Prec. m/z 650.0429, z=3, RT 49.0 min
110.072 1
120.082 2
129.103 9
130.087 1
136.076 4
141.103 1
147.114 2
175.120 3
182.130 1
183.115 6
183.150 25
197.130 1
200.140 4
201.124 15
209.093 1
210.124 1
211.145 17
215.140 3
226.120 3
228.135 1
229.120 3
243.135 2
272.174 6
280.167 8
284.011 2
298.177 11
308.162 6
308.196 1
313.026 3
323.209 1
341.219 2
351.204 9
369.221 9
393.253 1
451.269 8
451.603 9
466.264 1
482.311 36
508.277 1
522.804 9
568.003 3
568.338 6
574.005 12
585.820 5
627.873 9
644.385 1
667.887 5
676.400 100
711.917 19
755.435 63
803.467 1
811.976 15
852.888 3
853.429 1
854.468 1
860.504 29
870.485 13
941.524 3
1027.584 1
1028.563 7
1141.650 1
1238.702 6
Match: Q[+0.9840]VPLSAPPLPPRPDLPPR - 95%
Mods: deamidation on Q1; Theoretical neutral mass: 1947.0942 Da; Precursor error: +6.5 ppm; Cleavages seen: 10 of 17; Protein's organism: Homo sapiens; Order not fixed by the main ion series: Q1-V2, A6-L9, P10-R12, L15-P16
Identified fragments:
175.12: y1
272.17: y2
482.31: y4
522.80: y9^2
711.92: y13^2
755.44: y14^2
811.98: y15^2
860.50: y16^2
574.01: y16^3
229.12: b2
627.87: b12^2
676.40: b13^2
1027.58: y9-17
803.47: y15-17^2
308.16: b3-18
508.28: b5-18
667.89: b13-17^2
201.12: a2
298.18: a3
183.15: int PL-28
197.13: int VP
211.15: int PL
308.20: int PPL

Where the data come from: The biological material was derived from Homo sapiens. Fragmentation | HCD.